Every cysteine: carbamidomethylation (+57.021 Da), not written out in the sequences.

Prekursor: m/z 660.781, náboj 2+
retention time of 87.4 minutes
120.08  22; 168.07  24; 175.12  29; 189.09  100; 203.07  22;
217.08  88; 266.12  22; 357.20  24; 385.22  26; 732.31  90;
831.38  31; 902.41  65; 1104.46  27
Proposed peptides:
* SEDSAVYYCAR	very strong
Modifications: only the fixed ones
Formula: C55H81N15O21S
Intensity explained: 79%
Neutral mass: 1319.547 Da
Termini: one end was not made by the enzyme
Peak assignments: 175.12 = y1, 732.31 = y5, 831.38 = y6, 902.41 = y7, 1104.46 = y9, 217.08 = b2, 189.09 = a2, 203.07 = internal-DS

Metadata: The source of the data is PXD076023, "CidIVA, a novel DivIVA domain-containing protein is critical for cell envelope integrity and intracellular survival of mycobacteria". Experimental condition: organism: Mycobacterium smegmatis; material: cell lysate immunoprecipitate; treatment: anti-FLAG pull-down; time: 12 h growth. Proteins were cut into peptides with trypsin. Fragmentation: HCD; instrument: orbitrap.